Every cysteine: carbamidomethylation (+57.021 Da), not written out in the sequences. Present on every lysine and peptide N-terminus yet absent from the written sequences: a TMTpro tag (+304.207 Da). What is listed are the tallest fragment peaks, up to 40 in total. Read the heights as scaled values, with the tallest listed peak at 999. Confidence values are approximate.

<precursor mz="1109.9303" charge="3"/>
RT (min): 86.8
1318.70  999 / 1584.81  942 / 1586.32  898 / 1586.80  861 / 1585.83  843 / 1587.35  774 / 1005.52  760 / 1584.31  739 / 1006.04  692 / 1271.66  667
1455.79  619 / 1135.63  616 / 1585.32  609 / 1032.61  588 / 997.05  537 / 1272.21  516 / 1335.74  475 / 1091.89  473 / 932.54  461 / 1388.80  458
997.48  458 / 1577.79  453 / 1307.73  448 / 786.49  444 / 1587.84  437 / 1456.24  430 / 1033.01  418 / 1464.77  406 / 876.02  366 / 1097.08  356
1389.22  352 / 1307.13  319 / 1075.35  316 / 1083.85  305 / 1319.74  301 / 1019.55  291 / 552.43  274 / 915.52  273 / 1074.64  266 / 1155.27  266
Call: IAESGGAELADKLEAEGYEAYTK, almost certain, 99%
Mods: only the fixed ones | Chemical formula: C129[13C]21H238N28[15N]6O49 | Error: -0.4 ppm | Explained intensity: 48% | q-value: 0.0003 | From protein: Iron-sulfur cluster assembly ATPase protein SufC (KY5_1843c, A0A291Q538) | Location: 227-249 | Protein's organism: Streptomyces formicae | Neutral mass: 3326.769 Da
Peak identities: 552.43 y_2; 786.49 y_4; 876.02 b_12++; 915.52 y_5; 932.54 b_13++; 997.05 b_14++; 1005.52 y_12++; 1019.55 b_8; 1032.61 b_15++; 1097.08 b_16++; 1135.63 y_7; 1155.27 y_15++; 1271.66 b_19++; 1307.13 b_20++; 1318.70 b_11; 1319.74 b_11 M+1; 1335.74 y_9; 1388.80 b_21++; 1455.79 y_22++; 1464.77 y_10; 1577.79 y_11

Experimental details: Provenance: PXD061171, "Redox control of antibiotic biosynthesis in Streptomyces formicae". Sample: Streptomyces formicae. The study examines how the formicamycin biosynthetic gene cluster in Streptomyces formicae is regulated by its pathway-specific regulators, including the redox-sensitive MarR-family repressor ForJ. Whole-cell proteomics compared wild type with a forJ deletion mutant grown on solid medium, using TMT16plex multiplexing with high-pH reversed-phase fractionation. Sample details: material: whole-cell biomass; medium: SFM agar; time: 5 days growth. Cleavage enzyme: trypsin. Instrument: Orbitrap Eclipse (fragmentation by CID). The fragment scans are low resolution (about ±0.5 m/z).